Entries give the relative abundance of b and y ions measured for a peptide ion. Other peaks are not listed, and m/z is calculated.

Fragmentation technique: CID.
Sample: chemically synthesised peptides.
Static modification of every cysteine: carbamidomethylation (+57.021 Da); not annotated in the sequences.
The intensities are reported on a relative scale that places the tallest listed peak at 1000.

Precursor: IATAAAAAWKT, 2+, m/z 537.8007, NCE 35
  185.128  22 <b2>
  248.160  109 <y2>
  286.176  10 <b3>
  357.213  18 <b4>
  359.698  1 <y7^2+>
  428.250  76 <b5>
  434.240  49 <y3>
  445.740  21 <y9^2+>
  478.272  1000 <b10^2+>
  481.259  36 <y10^2+>
  499.287  218 <b6>
  505.277  47 <y4>
  570.325  345 <b7>
  576.314  32 <y5>
  641.362  92 <b8>
  647.351  48 <y6>
  718.388  51 <y7>
  789.425  20 <y8>
  827.441  523 <b9>
  890.473  83 <y9>
  955.536  234 <b10>
  961.510  3 <y10>

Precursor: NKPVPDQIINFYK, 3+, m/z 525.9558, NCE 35
  147.113  1 <y1>
  229.126  2 <y3^2+>
  243.145  72 <b2>
  268.663  13 <b5^2+>
  286.147  3 <y4^2+>
  310.176  43 <y2>
  326.177  50 <b6^2+>
  340.198  11 <b3>
  342.689  139 <y5^2+>
  390.206  336 <b7^2+>
  399.231  91 <y6^2+>
  439.266  228 <b4>
  446.748  782 <b8^2+>
  457.245  35 <y3>
  463.261  71 <y7^2+>
  503.290  151 <b9^2+>
  520.774  1 <y8^2+>
  536.319  3 <b5>
  560.311  101 <b10^2+>
  569.301  211 <y9^2+>
  571.287  271 <y4>
  618.835  4 <y10^2+>
  633.846  73 <b11^2+>
  651.346  98 <b6>
  667.361  309 <y11^2+>
  684.372  1000 <y5>
  715.377  127 <b12^2+>
  731.409  6 <y12^2+>
  779.405  231 <b7>
  797.456  272 <y6>
  892.489  51 <b8>
  925.514  22 <y7>
  1005.573  2 <b9>
  1040.541  10 <y8>
  1119.616  1 <b10>
  1137.594  4 <y9>

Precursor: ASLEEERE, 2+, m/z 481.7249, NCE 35
  148.060  34 <y1>
  159.076  51 <b2>
  272.160  50 <b3>
  304.162  87 <y2>
  346.148  3 <y5^2+>
  401.203  219 <b4>
  402.690  1000 <y6^2+>
  408.198  120 <b7^2+>
  433.204  220 <y3>
  446.206  144 <y7^2+>
  530.246  73 <b5>
  562.247  565 <y4>
  659.288  41 <b6>
  691.289  700 <y5>
  804.373  348 <y6>
  815.389  177 <b7>
  891.405  24 <y7>

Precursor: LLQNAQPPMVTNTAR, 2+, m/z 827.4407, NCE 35
  246.156  1 <y2>
  347.204  6 <y3>
  355.234  13 <b3>
  445.232  1 <y8^2+>
  461.247  14 <y4>
  469.277  15 <b4>
  493.758  16 <y9^2+>
  540.314  149 <b5>
  562.294  59 <y5>
  593.306  1 <y11^2+>
  650.327  28 <y12^2+>
  661.363  27 <y6>
  668.373  323 <b6>
  714.357  57 <y13^2+>
  765.425  19 <b7>
  792.403  8 <y7>
  862.478  2 <b8>
  889.456  32 <y8>
  986.509  1000 <y9>
  993.519  14 <b9>
  1092.587  33 <b10>
  1114.567  110 <y10>
  1185.604  23 <y11>
  1193.635  8 <b11>
  1299.647  31 <y12>
  1307.678  6 <b12>
  1408.725  7 <b13>
  1427.706  2 <y13>
  1479.762  7 <b14>